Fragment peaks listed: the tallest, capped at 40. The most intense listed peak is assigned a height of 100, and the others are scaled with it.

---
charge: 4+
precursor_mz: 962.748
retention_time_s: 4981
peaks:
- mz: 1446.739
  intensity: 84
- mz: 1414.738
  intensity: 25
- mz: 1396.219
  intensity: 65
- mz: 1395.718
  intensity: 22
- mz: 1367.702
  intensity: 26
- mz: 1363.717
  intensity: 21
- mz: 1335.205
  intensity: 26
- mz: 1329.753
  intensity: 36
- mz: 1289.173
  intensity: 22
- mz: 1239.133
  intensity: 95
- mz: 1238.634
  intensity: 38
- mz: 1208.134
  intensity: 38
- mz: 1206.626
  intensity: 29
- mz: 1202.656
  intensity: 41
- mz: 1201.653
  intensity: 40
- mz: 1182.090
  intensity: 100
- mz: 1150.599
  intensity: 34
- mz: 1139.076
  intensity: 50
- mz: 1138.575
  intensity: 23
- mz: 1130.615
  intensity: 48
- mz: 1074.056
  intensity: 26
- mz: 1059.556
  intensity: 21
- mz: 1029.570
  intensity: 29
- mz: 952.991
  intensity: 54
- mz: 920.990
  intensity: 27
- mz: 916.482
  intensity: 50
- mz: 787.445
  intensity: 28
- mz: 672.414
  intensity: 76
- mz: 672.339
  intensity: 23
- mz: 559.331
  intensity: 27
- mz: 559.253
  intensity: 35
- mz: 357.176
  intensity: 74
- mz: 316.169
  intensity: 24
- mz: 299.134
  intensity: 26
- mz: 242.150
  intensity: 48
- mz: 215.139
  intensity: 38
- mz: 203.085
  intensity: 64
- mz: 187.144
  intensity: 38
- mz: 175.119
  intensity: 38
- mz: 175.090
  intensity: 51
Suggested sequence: AMLQDIATLTGGTVISEEIGM[Oxidation]ELEKATLEDLGQAKR
Probability: 99%
Runners-up: -
Elemental formula: C163H279N43O59S2
Intensity explained: 83%
Source protein: Chaperonin GroEL (groEL, P0A6F7)
Residues: 287-322
Neutral mass: 3846.963 Da
Order not shown by the fragments: A1-M2, Q4-D5, A7-T10, G11-V14, E18-I19, G20-E24, G32-K35
Marked peaks: 1182.090 y21^2, 1239.133 y22^2 iso1, 672.414 y6, 357.176 internal-LQD, 1396.219 y26^2 iso1, 203.085 b2, 952.991 y17^2, 175.090 a2, 916.482 y8, 1139.076 y20^2 iso1, 1130.615 y10, 242.150 internal-LQ, 1202.656 y11 iso1, 1201.653 y11, 175.119 y1, 187.144 internal-TL-CO, 215.139 internal-TL, 1238.634 y22^2, 1329.753 y12, 559.253 b5, 1206.626 y22-CH4SO^2, 1029.570 y9, 787.445 y7, 920.990 y17-CH4SO^2, 559.331 y5, 1074.056 y19^2, 316.169 b3, 1138.575 y20^2, 672.339 b6, 1395.718 y26^2, 1059.556 y30^3, 1363.717 y26-CH4SO^2

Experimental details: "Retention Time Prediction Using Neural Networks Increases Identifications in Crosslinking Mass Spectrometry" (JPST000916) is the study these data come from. Organism of origin: Escherichia coli. The study develops a neural network (xiRT) to predict chromatographic retention times of crosslinked peptides and uses them to rescore crosslink identifications. Data come from a DSS-crosslinked E. coli lysate separated by SEC, SCX, hSAX and reversed-phase chromatography, and from a crosslinked Fanconi anaemia monoubiquitin ligase complex separated by SCX and reversed phase. Sample conditions: material: Fanconi anaemia monoubiquitin ligase complex; extract: SCX fractionation; fraction: SCX 25 to 28. Digestion was done with trypsin. The peptides were measured on Q Exactive.